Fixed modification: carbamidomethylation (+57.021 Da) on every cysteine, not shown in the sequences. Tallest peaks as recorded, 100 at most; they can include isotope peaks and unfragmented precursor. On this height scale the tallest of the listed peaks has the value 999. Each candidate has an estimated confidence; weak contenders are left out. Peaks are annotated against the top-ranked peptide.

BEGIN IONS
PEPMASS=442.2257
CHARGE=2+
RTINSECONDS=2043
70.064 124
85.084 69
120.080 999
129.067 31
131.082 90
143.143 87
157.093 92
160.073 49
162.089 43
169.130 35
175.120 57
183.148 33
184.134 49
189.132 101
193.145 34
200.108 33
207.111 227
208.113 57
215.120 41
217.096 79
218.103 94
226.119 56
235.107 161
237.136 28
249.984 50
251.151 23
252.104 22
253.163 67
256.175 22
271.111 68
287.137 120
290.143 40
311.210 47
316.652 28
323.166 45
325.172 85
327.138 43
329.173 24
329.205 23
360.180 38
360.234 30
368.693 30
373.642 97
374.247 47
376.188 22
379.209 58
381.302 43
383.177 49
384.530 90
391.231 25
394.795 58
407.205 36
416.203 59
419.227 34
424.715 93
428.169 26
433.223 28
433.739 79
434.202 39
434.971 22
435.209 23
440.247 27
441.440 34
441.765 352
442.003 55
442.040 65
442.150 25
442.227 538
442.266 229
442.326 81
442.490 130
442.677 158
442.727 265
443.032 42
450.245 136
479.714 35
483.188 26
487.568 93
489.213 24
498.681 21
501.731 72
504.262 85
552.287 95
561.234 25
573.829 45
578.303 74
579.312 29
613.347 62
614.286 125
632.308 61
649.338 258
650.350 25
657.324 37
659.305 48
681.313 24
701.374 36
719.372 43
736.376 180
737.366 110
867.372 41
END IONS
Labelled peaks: 175.120 is y1, 379.209 is y3, 450.245 is y4, 578.303 is y5, 649.338 is y6, 325.172 is y6^2+, 736.376 is y7, 368.693 is y7^2+, 235.107 is b2, 434.202 is b4, 632.308 is y6-17, 360.180 is y7-17^2+, 217.096 is b2-18, 207.111 is a2, 433.223 is prec-18^2+, 442.227 is prec^2+, 287.137 is internal-SAQ, 120.080 is imm(F), 208.113 is a2 isotope, 435.209 is b4 isotope
Suggested sequence: FSAQAGFR (99%)
Formula: C40H58N12O11; Calculated mass: 882.4348 Da; Precursor error: +2.3 ppm; Matched intensity: 40%; Cleavages seen: 6 of 7; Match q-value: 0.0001; From protein: Conserved protein, contains double-stranded beta-helix domain (HFX_5143, I3R9R7); Location: 17-24; Protein's organism: Haloferax mediterranei; Precursor neutral mass: 882.437 Da; Residues whose order the peaks leave open: G6-F7

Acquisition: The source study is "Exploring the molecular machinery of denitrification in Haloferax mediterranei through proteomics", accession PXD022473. This sample is of Haloferax mediterranei ATCC 33500 origin. Conditions of this sample: strain: R-4 (ATCC 33500); material: membrane fraction (detergent micelles); genotype: wild type; treatment: anaerobic with 50 mM nitrate (denitrifying); time: 6 days anaerobic incubation; medium: 20% salt water with 0.5% yeast extract; extract: Triton X-100 solubilised membrane proteins; method: reversed-phase peptide LC, positive ESI QTOF, Auto MS/MS. The peptides come from proteins digested with trypsin. Dissociation method: CID.